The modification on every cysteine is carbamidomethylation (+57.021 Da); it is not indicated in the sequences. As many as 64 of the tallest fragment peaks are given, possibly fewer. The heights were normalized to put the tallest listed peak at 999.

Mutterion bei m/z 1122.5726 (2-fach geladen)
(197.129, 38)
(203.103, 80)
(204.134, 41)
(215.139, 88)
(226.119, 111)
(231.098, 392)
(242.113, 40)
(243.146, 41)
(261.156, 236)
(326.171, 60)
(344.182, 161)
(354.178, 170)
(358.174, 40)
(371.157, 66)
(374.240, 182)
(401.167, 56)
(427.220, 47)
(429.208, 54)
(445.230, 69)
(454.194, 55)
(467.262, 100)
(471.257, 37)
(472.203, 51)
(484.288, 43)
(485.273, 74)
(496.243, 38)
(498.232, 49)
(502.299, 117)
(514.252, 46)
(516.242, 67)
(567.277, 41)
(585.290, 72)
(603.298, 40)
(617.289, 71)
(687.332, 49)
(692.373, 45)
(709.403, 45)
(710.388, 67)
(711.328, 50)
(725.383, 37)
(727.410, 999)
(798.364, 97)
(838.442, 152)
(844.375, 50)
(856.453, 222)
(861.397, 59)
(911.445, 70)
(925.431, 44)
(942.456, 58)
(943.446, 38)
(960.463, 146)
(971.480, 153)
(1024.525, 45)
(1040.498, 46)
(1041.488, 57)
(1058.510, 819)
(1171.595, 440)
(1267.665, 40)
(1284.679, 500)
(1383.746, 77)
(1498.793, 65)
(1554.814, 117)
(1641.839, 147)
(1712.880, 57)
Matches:
1. TEITSASGNVLISDEPQQLGGK, probability 99%
Elemental formula: C94H158N26O37; Monoisotopic mass: 2243.1281 Da; Error: +1.1 ppm; Explained intensity: 85%; Cleavages seen: 17 of 21; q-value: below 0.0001; Taxon: Flavobacterium johnsoniae; Observed mass: 2243.131 Da; Residues whose order the peaks leave open: T1-E2, G8-N9, P16-Q17, G21-K22
Explained peaks: IT-H2O internal = 197.129; a2 = 203.103; y2 = 204.134; IT internal = 215.139; PQ internal = 226.119; b2 = 231.098; y3-H2O = 243.146; y3 = 261.156; b3-H2O = 326.171; b3 = 344.182; PQQ internal = 354.178; SGNV internal = 358.174; y4 = 374.240; b4-H2O = 427.220; b4 = 445.230; PQQL internal = 467.262; y5-NH3 = 485.273; y5 = 502.299; b5-H2O = 514.252; b6-H2O = 585.290; b6 = 603.298; y13^2 = 692.373; y7-NH3 = 710.388; y7 = 727.410; y8-H2O = 838.442; b9-NH3 = 844.375; y8 = 856.453; b9 = 861.397; b10-H2O = 942.456; b10-NH3 = 943.446; b10 = 960.463; y9 = 971.480; y10-H2O = 1040.498; y10-NH3 = 1041.488; y10 = 1058.510; y11 = 1171.595; y12-NH3 = 1267.665; y12 = 1284.679; y13 = 1383.746; y15 = 1554.814; y16 = 1641.839; y17 = 1712.880

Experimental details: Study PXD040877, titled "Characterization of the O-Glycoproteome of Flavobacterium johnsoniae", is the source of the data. The specimen is from Flavobacterium johnsoniae UW101. Cells fractionated into membrane, soluble and culture fluid; SDS-PAGE, 12 gel bands excised, in-gel trypsin digestion; label-free LC-MS/MS on Orbitrap Fusion Lumos. Sample conditions: strain: UW101; extract: SDS-PAGE gel bands, trypsin digest. Proteins were proteolysed with trypsin. Instrument = Orbitrap Fusion Lumos.